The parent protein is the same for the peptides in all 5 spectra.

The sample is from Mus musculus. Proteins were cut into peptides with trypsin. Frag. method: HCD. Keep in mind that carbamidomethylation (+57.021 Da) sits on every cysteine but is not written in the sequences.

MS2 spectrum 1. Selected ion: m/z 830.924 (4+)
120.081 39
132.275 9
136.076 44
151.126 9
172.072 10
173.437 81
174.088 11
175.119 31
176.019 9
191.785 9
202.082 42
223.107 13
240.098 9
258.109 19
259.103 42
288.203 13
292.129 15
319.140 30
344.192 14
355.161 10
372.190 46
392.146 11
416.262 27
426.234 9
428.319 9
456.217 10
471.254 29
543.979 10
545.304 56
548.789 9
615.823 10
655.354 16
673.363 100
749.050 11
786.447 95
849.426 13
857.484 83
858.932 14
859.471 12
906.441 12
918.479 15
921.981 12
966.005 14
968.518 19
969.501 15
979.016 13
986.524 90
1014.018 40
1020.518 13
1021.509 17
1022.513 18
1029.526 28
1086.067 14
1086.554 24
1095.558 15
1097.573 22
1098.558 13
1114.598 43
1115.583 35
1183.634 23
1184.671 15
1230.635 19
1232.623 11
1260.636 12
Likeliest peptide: NSGLVFEDKPKPSTQSLQSYQEALQEQIR [secure]
Marked peaks:
120.081	imm. F
136.076	imm. Y
174.088	a2
175.119	y1
202.082	b2
240.098	internal QE-H2O
258.109	internal QE
259.103	b3
288.203	y2
292.129	internal YQ
344.192	a4
355.161	b4-NH3
372.190	b4
392.146	internal FED
416.262	y3
471.254	b5
545.304	y4
548.789	y9-H2O 2+
655.354	y5-H2O
673.363	y5
786.447	y6
849.426	b16-H2O 2+
857.484	y7
968.518	y8-H2O
969.501	y8-NH3
979.016	b18 2+
986.524	y8
1014.018	b19-NH3 2+
1022.513	b19 2+

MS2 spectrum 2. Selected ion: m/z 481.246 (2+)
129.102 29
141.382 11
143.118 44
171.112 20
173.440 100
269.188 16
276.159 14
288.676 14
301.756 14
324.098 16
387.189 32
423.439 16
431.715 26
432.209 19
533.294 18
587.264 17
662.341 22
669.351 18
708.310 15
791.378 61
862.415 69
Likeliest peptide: VAEEKEEK [secure]
Marked peaks:
129.102	y1-H2O
143.118	a2
171.112	b2
276.159	y2
387.189	y3-H2O
431.715	y7 2+
533.294	y4
662.341	y5
791.378	y6
862.415	y7

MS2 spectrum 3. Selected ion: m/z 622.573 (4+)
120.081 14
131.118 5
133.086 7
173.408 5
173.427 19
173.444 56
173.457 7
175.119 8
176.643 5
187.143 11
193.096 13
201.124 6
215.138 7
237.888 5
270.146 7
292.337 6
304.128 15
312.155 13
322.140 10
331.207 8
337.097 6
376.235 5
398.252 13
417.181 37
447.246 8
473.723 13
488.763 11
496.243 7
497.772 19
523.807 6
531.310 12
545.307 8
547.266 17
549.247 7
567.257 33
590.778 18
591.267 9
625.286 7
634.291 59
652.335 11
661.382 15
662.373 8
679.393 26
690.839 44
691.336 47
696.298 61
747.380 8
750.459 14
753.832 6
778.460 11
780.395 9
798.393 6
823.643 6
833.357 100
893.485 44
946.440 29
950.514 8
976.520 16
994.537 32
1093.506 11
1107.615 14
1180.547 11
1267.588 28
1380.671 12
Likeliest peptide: LQRPPSVDTIISSFIHESSMSR [secure]
Marked peaks:
120.081	imm. F
175.119	y1
187.143	internal TI-CO
201.124	internal IS
215.138	internal TI
304.128	internal SSF-H2O
322.140	internal SSF
398.252	b3
417.181	y7 2+
447.246	b8 2+
473.723	y8 2+
488.763	b9-H2O 2+
496.243	internal PPSVD
497.772	b9 2+
545.307	b10-H2O 2+
547.266	y9 2+
549.247	y5-H2O
567.257	y5
590.778	y10 2+
625.286	y11-H2O 2+
634.291	y11 2+
661.382	b6-H2O
662.373	b6-NH3
679.393	b6
690.839	y12 2+
691.336	y12 2+ isotope
696.298	y6
747.380	y13 2+
750.459	a7
778.460	b7
833.357	y7
893.485	b8
946.440	y8
976.520	b9-H2O
994.537	b9
1093.506	y9
1107.615	b10
1180.547	y10
1267.588	y11
1380.671	y12

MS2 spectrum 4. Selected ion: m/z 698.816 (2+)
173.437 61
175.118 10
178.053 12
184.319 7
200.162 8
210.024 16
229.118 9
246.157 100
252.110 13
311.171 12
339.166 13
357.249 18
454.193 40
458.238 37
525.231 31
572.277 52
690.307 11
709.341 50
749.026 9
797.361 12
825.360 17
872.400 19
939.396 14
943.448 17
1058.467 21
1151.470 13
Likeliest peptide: [-17.0265]-QNIDAYHNPDAR [secure]
Marked peaks:
175.118	y1
229.118	internal ID
246.157	y2
252.110	internal HN
311.171	a3
339.166	b3
454.193	b4
458.238	y4
525.231	b5
572.277	y5
690.307	precursor-NH3 2+
709.341	y6
797.361	a7
825.360	b7
872.400	y7
939.396	b8
943.448	y8
1058.467	y9
1151.470	b10

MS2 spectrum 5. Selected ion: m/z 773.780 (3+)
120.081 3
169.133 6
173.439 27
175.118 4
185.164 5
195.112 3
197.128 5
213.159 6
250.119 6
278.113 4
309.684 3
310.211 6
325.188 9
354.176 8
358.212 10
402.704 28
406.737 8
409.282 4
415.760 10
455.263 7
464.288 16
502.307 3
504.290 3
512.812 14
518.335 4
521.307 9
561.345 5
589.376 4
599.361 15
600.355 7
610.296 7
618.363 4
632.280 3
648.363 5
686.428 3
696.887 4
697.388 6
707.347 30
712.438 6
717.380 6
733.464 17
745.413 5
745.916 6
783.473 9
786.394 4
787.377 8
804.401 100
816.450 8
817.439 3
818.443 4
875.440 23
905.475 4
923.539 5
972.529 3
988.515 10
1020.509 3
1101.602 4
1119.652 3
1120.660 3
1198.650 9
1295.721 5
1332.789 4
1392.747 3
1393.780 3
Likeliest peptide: VLPVPLNPPPPPLLAPPASNYR [secure]
Marked peaks:
169.133	internal PV-CO
175.118	y1
185.164	a2
195.112	internal PP
197.128	internal PV
213.159	b2
250.119	internal NY-CO
278.113	internal NY
310.211	b3
325.188	internal PLN
354.176	y6 2+
402.704	y7 2+
409.282	b4
518.335	internal PPPLL
521.307	internal PVPLN
610.296	y5
618.363	internal PVPLNP
648.363	y12 2+
696.887	y13 2+
697.388	y13 2+ isotope
707.347	y6
733.464	b7
745.413	y14 2+
745.916	y14 2+ isotope
786.394	y7-H2O
787.377	y7-NH3
804.401	y7
875.440	y8
988.515	y9
1101.602	y10
1198.650	y11
1295.721	y12
1392.747	y13

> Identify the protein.
Centrosome and spindle pole associated protein 1 (Cspp1, B2RX88).

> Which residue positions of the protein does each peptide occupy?
VLPVPLNPPPPPLLAPPASNYR (475-496), NSGLVFEDKPKPSTQSLQSYQEALQEQIR (562-590), QNIDAYHNPDAR (646-657), VAEEKEEK (743-750), LQRPPSVDTIISSFIHESSMSR (845-866).

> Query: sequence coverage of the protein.
8% of the protein: 93 of 1205 residues.